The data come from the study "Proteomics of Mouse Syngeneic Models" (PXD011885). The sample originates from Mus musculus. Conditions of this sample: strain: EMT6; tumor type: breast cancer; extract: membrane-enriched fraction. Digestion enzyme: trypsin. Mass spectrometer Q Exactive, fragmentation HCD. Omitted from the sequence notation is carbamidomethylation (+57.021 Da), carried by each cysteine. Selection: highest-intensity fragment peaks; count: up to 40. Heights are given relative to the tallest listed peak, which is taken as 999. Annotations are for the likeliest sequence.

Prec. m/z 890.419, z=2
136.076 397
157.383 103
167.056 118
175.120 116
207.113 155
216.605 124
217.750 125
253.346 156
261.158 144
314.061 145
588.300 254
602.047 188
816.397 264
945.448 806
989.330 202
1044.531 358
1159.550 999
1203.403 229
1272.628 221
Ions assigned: {"immonium Y": 136.076, "a2+": 207.113, "y5+": 588.300, "y7+": 816.397, "y8+": 945.448, "y9+": 1044.531, "y10+": 1159.550, "y11+": 1272.628}
Sequence: YADGTIDVEEVTENPK, 90%
Mods: none | Bonds covered: 6 of 15 | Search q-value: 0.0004 | Protein: Insulin-like growth factor 1 receptor (Igf1r, Q60751) | Order not fixed by the main ion series: Y1-T5, E10-V11, T12-K16